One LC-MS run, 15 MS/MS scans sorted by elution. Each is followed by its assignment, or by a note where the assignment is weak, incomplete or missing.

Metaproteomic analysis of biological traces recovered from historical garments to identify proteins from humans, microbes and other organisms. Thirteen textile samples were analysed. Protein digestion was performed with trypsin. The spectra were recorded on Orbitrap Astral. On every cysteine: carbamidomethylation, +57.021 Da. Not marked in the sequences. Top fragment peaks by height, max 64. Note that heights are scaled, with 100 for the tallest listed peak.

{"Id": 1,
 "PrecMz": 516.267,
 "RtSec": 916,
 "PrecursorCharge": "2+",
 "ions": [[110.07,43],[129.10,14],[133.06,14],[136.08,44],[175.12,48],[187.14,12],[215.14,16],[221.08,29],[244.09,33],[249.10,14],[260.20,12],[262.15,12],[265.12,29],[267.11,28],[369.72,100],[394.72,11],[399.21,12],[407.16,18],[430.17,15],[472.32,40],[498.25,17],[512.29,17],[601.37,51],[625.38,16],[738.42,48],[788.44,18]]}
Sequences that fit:
#1 DQYLIHSR - 0.99
Monoisotopic mass: 1030.5196 Da; Matched intensity: 38%
Assigned peaks: Imm-H at 110.07; Imm-Y at 136.08; y1 at 175.12; b2 at 244.09; y2 at 262.15; y6 2+ at 394.72; y3 at 399.21; b3 at 407.16; y4 at 512.29; y5 at 625.38; y6 at 788.44

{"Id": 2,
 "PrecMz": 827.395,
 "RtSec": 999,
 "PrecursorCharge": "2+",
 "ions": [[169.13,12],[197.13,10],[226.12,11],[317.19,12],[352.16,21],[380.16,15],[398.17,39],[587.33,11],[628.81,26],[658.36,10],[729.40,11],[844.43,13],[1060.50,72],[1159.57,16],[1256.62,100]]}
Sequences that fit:
#1 GDGPAPVSEDAANGVAAR - 0.90
Monoisotopic mass: 1652.7754 Da; Matched intensity: 94%
Assigned peaks: internal PV-CO at 169.13; internal PV at 197.13; internal GPA at 226.12; y3 at 317.19; b5-H2O at 380.16; b5 at 398.17; y6 at 587.33; y13 2+ at 628.81; y7 at 658.36; y8 at 729.40; y9 at 844.43; y11 at 1060.50; y12 at 1159.57; y13 at 1256.62

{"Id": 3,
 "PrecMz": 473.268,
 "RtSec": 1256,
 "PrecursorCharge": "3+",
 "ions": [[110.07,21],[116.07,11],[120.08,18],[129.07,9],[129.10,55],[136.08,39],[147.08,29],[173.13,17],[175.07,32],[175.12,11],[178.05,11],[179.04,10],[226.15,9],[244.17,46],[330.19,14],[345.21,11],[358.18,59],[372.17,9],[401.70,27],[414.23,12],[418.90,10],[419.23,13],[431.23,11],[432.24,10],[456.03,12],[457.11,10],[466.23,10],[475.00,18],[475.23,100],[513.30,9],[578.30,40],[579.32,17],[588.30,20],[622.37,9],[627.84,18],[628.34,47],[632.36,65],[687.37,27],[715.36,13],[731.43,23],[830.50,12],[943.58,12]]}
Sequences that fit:
#1 SSDGKLVVSLSTPK - 0.99
Monoisotopic mass: 1416.7824 Da; Matched intensity: 39%
Assigned peaks: y1-H2O at 129.10; a2 at 147.08; b2 at 175.07; y2-H2O at 226.15; y2 at 244.17; y3 at 345.21; y4-H2O at 414.23; y4 at 432.24; b6 at 588.30; y12 2+ at 622.37; y6 at 632.36; b7 at 687.37; y7 at 731.43; y8 at 830.50; y9 at 943.58

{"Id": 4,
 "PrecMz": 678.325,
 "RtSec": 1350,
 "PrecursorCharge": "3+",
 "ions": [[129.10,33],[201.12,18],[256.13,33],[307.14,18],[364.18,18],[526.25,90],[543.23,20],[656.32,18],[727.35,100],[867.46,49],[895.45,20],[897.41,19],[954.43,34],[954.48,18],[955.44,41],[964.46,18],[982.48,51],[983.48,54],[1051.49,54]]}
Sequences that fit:
#1 RPECIAPASPGGGFDLTCK - 0.90
Monoisotopic mass: 2031.9506 Da; Matched intensity: 98%
Assigned peaks: y1-H2O at 129.10; internal PAS at 256.13; y2 at 307.14; b6 2+ at 364.18; y10 2+ at 526.25; b4 at 543.23; b5 at 656.32; b6 at 727.35; a8 at 867.46; b8 at 895.45; y8 at 897.41; y9 at 954.43; a9 at 954.48; y9 isotope at 955.44; b9-H2O at 964.46; b9 at 982.48; b9 isotope at 983.48; y10 at 1051.49

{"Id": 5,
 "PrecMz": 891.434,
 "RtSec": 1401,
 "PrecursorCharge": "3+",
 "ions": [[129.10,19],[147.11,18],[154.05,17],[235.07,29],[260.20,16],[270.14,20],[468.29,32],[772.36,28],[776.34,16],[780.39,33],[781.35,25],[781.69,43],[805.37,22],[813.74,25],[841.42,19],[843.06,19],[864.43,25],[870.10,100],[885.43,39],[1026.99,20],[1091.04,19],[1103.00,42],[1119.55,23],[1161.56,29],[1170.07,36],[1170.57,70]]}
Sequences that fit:
#1 SM(+15.99)VTGKDEEAVLNEVERGEDHALK - 0.90
Monoisotopic mass: 2671.2759 Da; Matched intensity: 70%
Assigned peaks: y1-H2O at 129.10; y1 at 147.11; b2 at 235.07; y2 at 260.20; b3-CH4SO at 270.14; y4 at 468.29; y21 3+ at 780.39; prec-CH4SO 3+ at 870.10; prec-H2O 3+ at 885.43; y18 2+ at 1026.99; y19 2+ at 1091.04; b20 2+ at 1103.00; y20 2+ at 1119.55; y21-NH3 2+ at 1161.56; y21 2+ at 1170.07; y21 2+ isotope at 1170.57

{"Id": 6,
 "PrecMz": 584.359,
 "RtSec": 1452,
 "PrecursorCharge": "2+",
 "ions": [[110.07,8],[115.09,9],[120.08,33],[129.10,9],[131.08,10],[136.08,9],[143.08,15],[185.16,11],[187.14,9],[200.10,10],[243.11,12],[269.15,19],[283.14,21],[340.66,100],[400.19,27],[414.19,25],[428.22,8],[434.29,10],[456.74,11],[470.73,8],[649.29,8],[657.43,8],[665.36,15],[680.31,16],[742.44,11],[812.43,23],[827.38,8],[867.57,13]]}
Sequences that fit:
#1 AAGTPIIVAINK - 0.90
Monoisotopic mass: 1166.7023 Da; Matched intensity: 16%
Assigned peaks: a2 at 115.09; y1-H2O at 129.10; b2 at 143.08; b3 at 200.10; y8 2+ at 434.29; y6 at 657.43; y8 at 867.57
Another precursor seems to contribute: VRGDHDFIFYNQLK [z=3] - b4 at 428.22; y5 at 665.36; b6 at 680.31; y6 at 812.43; b7 at 827.38

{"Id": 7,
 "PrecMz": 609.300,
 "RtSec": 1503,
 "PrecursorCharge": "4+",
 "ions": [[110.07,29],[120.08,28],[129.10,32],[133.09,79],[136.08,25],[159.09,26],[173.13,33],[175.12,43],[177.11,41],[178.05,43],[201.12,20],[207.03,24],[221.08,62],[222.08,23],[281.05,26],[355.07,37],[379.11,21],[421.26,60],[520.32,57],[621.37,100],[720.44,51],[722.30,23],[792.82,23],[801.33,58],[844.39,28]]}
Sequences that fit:
#1 M(+15.99)CATGHRPICQDTGIVTVFVR - 0.90
Monoisotopic mass: 2433.1715 Da; Matched intensity: 55%
Assigned peaks: Imm-H at 110.07; Imm-F at 120.08; internal VT-CO at 173.13; y1 at 175.12; internal VT at 201.12; b3 at 379.11; y3 at 421.26; y4 at 520.32; y5 at 621.37; y6 at 720.44; b12 2+ at 722.30; b14-NH3 2+ at 792.82; b14 2+ at 801.33

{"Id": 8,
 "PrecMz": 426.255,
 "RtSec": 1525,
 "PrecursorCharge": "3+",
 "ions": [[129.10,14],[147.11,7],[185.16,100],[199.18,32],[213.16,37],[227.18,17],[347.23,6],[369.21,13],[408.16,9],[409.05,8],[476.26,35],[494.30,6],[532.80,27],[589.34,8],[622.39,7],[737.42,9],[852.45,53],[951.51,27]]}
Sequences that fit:
#1 VLIVDDKFSLK - 0.99
Monoisotopic mass: 1275.7438 Da; Matched intensity: 96%
Assigned peaks: y1-H2O at 129.10; y1 at 147.11; a2 at 185.16; internal LI-CO at 199.18; b2 at 213.16; internal LI at 227.18; y3 at 347.23; y6 2+ at 369.21; y8 2+ at 476.26; y4 at 494.30; y9 2+ at 532.80; y10 2+ at 589.34; y5 at 622.39; y6 at 737.42; y7 at 852.45; y8 at 951.51

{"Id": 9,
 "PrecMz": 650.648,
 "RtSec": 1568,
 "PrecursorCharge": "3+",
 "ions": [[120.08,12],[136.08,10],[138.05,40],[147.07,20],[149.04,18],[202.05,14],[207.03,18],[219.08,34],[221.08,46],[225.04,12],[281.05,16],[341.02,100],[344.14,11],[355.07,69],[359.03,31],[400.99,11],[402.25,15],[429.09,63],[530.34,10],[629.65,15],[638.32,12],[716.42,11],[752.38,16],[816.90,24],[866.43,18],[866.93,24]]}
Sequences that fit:
#1 AM(+15.99)VEDLSDDEIWKLNR - 0.90
Monoisotopic mass: 1948.9200 Da; Matched intensity: 26%
Assigned peaks: b2 at 219.08; internal VED at 344.14; y3 at 402.25; y4 at 530.34; y10 2+ at 638.32; y5 at 716.42; y12 2+ at 752.38; y13 2+ at 816.90; y14 2+ at 866.43; y14 2+ isotope at 866.93

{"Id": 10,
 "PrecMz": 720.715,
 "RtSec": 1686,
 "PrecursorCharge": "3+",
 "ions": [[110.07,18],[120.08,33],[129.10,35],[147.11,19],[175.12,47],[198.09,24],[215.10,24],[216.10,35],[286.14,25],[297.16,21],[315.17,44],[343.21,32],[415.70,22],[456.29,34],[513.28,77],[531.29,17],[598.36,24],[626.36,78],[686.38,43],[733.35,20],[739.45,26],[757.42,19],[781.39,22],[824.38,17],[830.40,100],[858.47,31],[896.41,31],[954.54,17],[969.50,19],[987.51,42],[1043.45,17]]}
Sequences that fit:
#1 NTVVVAGGGFTGIETATELPAR - 0.90
Monoisotopic mass: 2159.1222 Da; Matched intensity: 42%
Assigned peaks: Imm-F at 120.08; y1 at 175.12; b2-H2O at 198.09; b2 at 216.10; b3-H2O at 297.16; b3 at 315.17; y3 at 343.21; y4 at 456.29; y6 at 686.38; y7 at 757.42; y8 at 858.47; y9-H2O at 969.50; y9 at 987.51
Another precursor seems to contribute: VDALM(+15.99)DEINFMK [z=2] - y1 at 147.11; b2 at 215.10; b3 at 286.14; y6 at 781.39; y7 at 896.41; y8 at 1043.45

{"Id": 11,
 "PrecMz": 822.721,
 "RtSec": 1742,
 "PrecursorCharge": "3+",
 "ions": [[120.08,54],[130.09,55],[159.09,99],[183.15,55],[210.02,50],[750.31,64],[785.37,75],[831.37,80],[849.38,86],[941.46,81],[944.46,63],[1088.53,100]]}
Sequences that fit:
#1 RM(+15.99)EAAGAQLM(+15.99)TWFGVACELHR - 0.90
Monoisotopic mass: 2465.1402 Da; Matched intensity: 64%
Assigned peaks: Imm-F at 120.08; Imm-W at 159.09; y6 at 785.37; b8 at 831.37; y8 at 941.46; b9 at 944.46; y9 at 1088.53

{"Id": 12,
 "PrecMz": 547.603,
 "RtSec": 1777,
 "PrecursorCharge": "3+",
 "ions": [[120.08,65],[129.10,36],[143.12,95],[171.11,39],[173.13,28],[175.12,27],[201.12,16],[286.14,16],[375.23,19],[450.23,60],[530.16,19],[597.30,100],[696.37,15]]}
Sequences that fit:
#1 GLTMEQVDAVFSSTR - 0.90
Monoisotopic mass: 1639.7876 Da; Matched intensity: 78%
Assigned peaks: Imm-F at 120.08; a2 at 143.12; b2 at 171.11; y1 at 175.12; internal VDA at 286.14; y4 at 450.23; y5 at 597.30; y6 at 696.37

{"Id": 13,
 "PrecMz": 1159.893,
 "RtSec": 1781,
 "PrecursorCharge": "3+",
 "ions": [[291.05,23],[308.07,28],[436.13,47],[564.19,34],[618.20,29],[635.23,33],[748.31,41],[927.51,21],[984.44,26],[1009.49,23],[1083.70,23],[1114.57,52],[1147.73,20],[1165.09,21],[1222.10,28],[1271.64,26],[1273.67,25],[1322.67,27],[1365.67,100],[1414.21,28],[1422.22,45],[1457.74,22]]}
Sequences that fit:
#1 CM(+15.99)QQALSTVDTPIDYLNTHGTSTPVGDVAEIK - 0.90
Monoisotopic mass: 3476.6440 Da; Matched intensity: 66%
Assigned peaks: b2 at 308.07; b3 at 436.13; b4 at 564.19; b5-NH3 at 618.20; b5 at 635.23; b6 at 748.31; y9 at 927.51; y23 2+ at 1222.10; y24 2+ at 1271.64; y13 at 1273.67; y26 2+ at 1365.67; y27 2+ at 1422.22; y28 2+ at 1457.74

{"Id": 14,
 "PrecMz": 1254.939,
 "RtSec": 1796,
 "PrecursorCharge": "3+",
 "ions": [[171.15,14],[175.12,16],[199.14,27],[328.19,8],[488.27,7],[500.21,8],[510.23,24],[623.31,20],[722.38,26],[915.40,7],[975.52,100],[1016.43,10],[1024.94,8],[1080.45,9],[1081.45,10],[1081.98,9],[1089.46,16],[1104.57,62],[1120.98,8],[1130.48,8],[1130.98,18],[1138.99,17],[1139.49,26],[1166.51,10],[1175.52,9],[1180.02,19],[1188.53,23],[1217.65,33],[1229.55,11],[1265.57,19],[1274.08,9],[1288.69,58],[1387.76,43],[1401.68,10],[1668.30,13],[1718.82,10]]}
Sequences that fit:
#1 VVETGGNSFAAEREQWDDGNNVVALEPGVVIGYDR - 0.45
#2 VVETGGNSFAAEREQWDDGNNVVAIEPGVVIGYDR - 0.45
Leucine and isoleucine cannot be told apart here.
Assigned peaks (top candidate): a2 at 171.15; y1 at 175.12; b2 at 199.14; b3 at 328.19; y9 2+ at 488.27; y4 at 510.23; y5 at 623.31; y6 at 722.38; y9 at 975.52; b20 2+ at 1081.98; y10 at 1104.57; b21-NH3 2+ at 1130.48; b21-NH3 2+ isotope at 1130.98; b21 2+ at 1138.99; b21 2+ isotope at 1139.49; b22-NH3 2+ at 1180.02; b22 2+ at 1188.53; y11 at 1217.65; b23-NH3 2+ at 1229.55; y12 at 1288.69; y13 at 1387.76

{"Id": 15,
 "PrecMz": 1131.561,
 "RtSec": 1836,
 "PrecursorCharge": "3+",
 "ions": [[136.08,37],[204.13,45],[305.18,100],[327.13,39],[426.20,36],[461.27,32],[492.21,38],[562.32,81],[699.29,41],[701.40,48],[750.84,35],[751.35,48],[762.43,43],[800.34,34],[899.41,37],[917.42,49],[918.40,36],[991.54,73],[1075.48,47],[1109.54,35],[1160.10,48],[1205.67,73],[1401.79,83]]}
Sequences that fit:
#1 AGESEGSVTVSAPDNVYVNDPVTITQSLTGVTGK - 0.90
Monoisotopic mass: 3391.6631 Da; Matched intensity: 82%
Assigned peaks: Imm-Y at 136.08; y2 at 204.13; y3 at 305.18; b4-H2O at 327.13; internal PDNV at 426.20; y5 at 461.27; internal DNVY at 492.21; y6 at 562.32; b8-H2O at 699.29; y14 2+ at 701.40; y8 at 762.43; b9-H2O at 800.34; b10-H2O at 899.41; b10 at 917.42; y10 at 991.54; b12 at 1075.48; y12 at 1205.67; y14 at 1401.79